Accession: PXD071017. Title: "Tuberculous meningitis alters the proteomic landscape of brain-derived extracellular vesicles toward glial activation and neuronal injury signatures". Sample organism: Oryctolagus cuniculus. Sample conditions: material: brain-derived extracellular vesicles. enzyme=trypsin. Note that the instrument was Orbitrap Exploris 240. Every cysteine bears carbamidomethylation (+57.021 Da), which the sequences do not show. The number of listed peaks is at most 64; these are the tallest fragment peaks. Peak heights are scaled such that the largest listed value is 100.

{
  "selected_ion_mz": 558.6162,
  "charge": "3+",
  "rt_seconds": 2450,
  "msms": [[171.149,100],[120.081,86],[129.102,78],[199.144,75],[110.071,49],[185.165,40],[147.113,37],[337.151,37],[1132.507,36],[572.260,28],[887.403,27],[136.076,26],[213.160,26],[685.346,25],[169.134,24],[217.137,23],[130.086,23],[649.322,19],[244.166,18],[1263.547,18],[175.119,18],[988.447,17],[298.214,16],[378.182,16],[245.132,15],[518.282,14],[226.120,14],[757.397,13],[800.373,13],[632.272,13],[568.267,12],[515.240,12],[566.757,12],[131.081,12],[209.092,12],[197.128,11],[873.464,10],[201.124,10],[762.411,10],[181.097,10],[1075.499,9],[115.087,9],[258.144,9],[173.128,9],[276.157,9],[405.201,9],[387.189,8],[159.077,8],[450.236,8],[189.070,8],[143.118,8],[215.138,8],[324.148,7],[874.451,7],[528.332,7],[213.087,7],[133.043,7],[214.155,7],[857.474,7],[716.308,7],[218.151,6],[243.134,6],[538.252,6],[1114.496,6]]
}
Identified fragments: 147.113 = y1, 218.151 = y2, 378.182 = y3, 515.240 = y4, 572.260 = y5, 685.346 = y6, 800.373 = y7, 887.403 = y8, 988.447 = y9, 538.252 = y10++, 1132.507 = y11, 566.757 = y11++, 1263.547 = y12, 632.272 = y12++, 199.144 = b2, 298.214 = b3, 129.102 = y1-H2O, 130.086 = y1-NH3, 201.124 = y2-NH3, 1114.496 = y11-H2O, 171.149 = a2, 185.165 = VL-CO internal, 189.070 = MG internal, 213.160 = VL internal, 217.137 = LM-CO internal, 245.132 = LM internal, 110.071 = Imm-H, 133.043 = Imm-C(cam)
Leading candidate: VVVLMGSTSDLGHCAK
Assignment confidence: very high, 99%
Other candidates: none
Formula: C70H120N20O23S2
Share of listed intensity explained: 60%
Backbone bonds with an ion: 14 of 15
Source protein: Bifunctional phosphoribosylaminoimidazole carboxylase/phosphoribosylaminoimidazole succinocarboxamide synthetase (PAICS, G1T2V2)
Protein's organism: Oryctolagus cuniculus